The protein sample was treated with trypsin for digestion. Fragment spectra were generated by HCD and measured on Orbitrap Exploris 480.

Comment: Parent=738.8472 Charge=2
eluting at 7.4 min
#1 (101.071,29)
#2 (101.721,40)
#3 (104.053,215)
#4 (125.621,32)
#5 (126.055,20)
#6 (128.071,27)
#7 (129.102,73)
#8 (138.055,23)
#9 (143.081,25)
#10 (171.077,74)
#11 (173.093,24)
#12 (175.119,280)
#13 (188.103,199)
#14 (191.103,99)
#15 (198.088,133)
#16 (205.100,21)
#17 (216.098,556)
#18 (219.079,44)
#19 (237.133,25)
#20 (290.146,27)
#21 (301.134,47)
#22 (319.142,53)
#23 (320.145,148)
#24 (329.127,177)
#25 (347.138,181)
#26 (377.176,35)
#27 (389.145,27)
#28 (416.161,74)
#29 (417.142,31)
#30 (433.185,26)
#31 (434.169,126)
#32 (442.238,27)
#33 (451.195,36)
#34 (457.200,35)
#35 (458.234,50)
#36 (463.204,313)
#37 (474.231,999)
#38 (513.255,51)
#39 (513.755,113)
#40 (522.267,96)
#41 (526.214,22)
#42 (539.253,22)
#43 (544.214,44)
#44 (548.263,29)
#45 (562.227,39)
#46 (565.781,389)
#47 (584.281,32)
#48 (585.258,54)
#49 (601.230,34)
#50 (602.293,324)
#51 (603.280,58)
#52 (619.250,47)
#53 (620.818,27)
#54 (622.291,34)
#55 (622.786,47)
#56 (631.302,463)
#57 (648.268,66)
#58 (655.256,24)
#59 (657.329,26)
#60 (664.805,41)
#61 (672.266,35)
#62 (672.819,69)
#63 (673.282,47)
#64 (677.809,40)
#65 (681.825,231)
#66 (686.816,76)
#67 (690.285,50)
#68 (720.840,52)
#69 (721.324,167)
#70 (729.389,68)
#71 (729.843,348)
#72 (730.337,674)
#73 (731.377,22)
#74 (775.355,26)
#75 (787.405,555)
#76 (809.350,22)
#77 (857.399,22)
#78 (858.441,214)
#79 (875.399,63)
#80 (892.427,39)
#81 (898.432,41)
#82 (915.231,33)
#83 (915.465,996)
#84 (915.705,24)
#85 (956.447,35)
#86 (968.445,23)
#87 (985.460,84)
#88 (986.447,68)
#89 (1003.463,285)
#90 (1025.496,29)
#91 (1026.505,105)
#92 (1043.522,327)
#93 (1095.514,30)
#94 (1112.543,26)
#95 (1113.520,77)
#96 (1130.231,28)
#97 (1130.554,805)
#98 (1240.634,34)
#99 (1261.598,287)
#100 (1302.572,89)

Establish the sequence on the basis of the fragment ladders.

The 2+ precursor at m/z 738.8472 corresponds to a neutral mass of 1475.680 Da.

From a start of water plus a proton (19.018), the y ions read from the C-terminal end:
y1 175.119: +156.101 = R
y2 290.146: +115.027 = D
y3 377.176: +87.030 = S
y4 474.231: +97.055 = P
y5 602.293: +128.062 = Q
y7 787.405: +185.112 = a gap that may be G + K (this step gives no order)
y8 858.441: +71.036 = A
y9 915.465: +57.024 = G
y10 1043.522: +128.057 = Q
y11 1130.554: +87.032 = S
y12 1261.598: +131.044 = M
From the last y ion to the intact peptide (MH+): 215.09 = a gap that may be N + T, or Q + S (this step gives no order)

From a start of one proton (1.007), the b ions read from the N-terminal end:
b2 216.098: +215.091 = a gap that may be N + T, or Q + S (this step gives no order)
b3 347.138: +131.040 = M
b4 434.169: +87.031 = S
b5 562.227: +128.058 = Q
b6 619.250: +57.023 = G
b7 690.285: +71.035 = A
b9 875.399: +185.114 = a gap that may be G + K (this step gives no order)
b10 1003.463: +128.064 = Q
b 1302.572: +299.109 = an unread stretch
Delta (MH+ - H2O - last b): 156.10 = R

Sequence with mass gaps: [215.091]MSQGA[185.114]QPSDR.

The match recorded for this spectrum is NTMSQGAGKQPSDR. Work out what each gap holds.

Gap 215.091 -> NT (215.091)
Gap 185.114 -> GK (185.116)
The peptide's calculated mass is 1475.679 Da.

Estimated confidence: firm
Peak labels:
101.071 imm. Q
104.053 imm. M
175.119 y1
188.103 a2
198.088 b2-H2O
216.098 b2
219.079 MS internal
290.146 y2
319.142 a3
329.127 b3-H2O
347.138 b3
377.176 y3
416.161 b4-H2O
417.142 b4-NH3
434.169 b4
457.200 y4-NH3
458.234 y9^2+
474.231 y4
513.255 y10-H2O^2+
513.755 y10-NH3^2+
522.267 y10^2+
544.214 b5-H2O
562.227 b5
565.781 y11^2+
584.281 y5-H2O
585.258 y5-NH3
602.293 y5
619.250 b6
622.291 y12-H2O^2+
622.786 y12-NH3^2+
631.302 y12^2+
672.819 y13-H2O^2+
681.825 y13^2+
690.285 b7
729.843 parent-H2O^2+
730.337 parent-NH3^2+
787.405 y7
857.399 b9-H2O
858.441 y8
875.399 b9
898.432 y9-NH3
915.465 y9
985.460 b10-H2O
1003.463 b10
1026.505 y10-NH3
1043.522 y10
1112.543 y11-H2O
1113.520 y11-NH3
1130.554 y11
1261.598 y12
1302.572 b13